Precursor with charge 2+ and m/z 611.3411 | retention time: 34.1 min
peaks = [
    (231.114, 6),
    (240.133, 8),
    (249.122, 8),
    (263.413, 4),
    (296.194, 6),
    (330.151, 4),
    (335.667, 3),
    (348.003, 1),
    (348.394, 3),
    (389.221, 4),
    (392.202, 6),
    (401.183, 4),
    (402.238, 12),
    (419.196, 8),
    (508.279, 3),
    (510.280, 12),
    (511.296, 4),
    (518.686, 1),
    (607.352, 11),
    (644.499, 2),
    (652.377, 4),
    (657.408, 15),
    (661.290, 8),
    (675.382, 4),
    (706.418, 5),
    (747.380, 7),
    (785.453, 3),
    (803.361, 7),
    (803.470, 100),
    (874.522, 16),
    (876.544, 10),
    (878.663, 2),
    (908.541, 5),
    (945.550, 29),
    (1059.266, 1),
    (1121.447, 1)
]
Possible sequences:
  EFAAPVVDVFK, 90%
Modified residues: none
Calculated monoisotopic mass: 1220.6441 Da
Precursor mass error: +19.2 ppm
Intensity explained: 57%
Backbone bonds with an ion: 5 of 10
Observed mass: 1220.668 Da
Peak labels:
m/z 508.279: y4
m/z 607.352: y5
m/z 706.418: y6
m/z 803.470: y7
m/z 402.238: y7++
m/z 945.550: y9
m/z 419.196: b4
m/z 785.453: y7-H2O
m/z 330.151: b3-H2O
m/z 401.183: b4-H2O
m/z 249.122: a2

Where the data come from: The specimen is from Phytophthora nicotianae. Experimental condition: material: zoospore flagella membrane fraction; time: zoospore stage; medium: V8 liquid medium, then 2% water agar for 7 days, zoospores released in water; extract: membrane-enriched (Mem-PER), SDS-PAGE gel band in-gel tryptic digest. Digestion protease: trypsin. Mass spectrometer used: timsTOF Pro.